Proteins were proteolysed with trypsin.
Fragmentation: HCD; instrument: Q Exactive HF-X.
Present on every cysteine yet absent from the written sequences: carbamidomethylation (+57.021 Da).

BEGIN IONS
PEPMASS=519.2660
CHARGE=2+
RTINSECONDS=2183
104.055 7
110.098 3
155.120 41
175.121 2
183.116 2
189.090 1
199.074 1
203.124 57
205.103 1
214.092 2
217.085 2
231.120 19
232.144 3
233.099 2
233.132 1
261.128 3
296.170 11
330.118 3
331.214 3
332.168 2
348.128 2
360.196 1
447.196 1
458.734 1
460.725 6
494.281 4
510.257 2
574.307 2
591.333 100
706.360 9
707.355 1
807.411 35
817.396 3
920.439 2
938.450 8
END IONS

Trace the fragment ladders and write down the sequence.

Since the precursor at m/z 519.2660 has charge 2+, its neutral mass is 1036.517 Da.

Reading from the C-terminal end, the y series starts at water plus a proton (19.018):
y1 175.121: +156.103 = R
y2 232.144: +57.023 = G
y3 331.214: +99.070 = V
y4 494.281: +163.067 = Y
y5 591.333: +97.052 = P
y6 706.360: +115.027 = D
y7 807.411: +101.051 = T
y8 938.450: +131.039 = M
Step from the last y ion to MH+: 99.07 = V

The b ladder begins at 1.007 (a proton) and is read from the N-terminus:
b2 231.120: +230.113 = possibly M + V (order not shown)
b3 332.168: +101.048 = T
b4 447.196: +115.028 = D

The match is VMTDPYVGR (calculated mass 1036.501 Da).

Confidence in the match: 99%
Fragment ions: y1 = 175.121, y2 = 232.144, y3 = 331.214, y4 = 494.281, y5 = 591.333, y5^2+ = 296.170, y6 = 706.360, y7 = 807.411, y8 = 938.450, b2 = 231.120, b3 = 332.168, b4 = 447.196, y5-17 = 574.307, y8-18 = 920.439, y8-18^2+ = 460.725, a2 = 203.124, precursor-18^2+ = 510.257, internal TD-28 = 189.090, internal TD-18 = 199.074, internal MT-28 = 205.103, internal TD = 217.085, internal MT = 233.099, internal PY-28 = 233.132, internal PY = 261.128, internal MTD-18 = 330.118, internal MTD = 348.128, internal PYV = 360.196, imm(M) = 104.055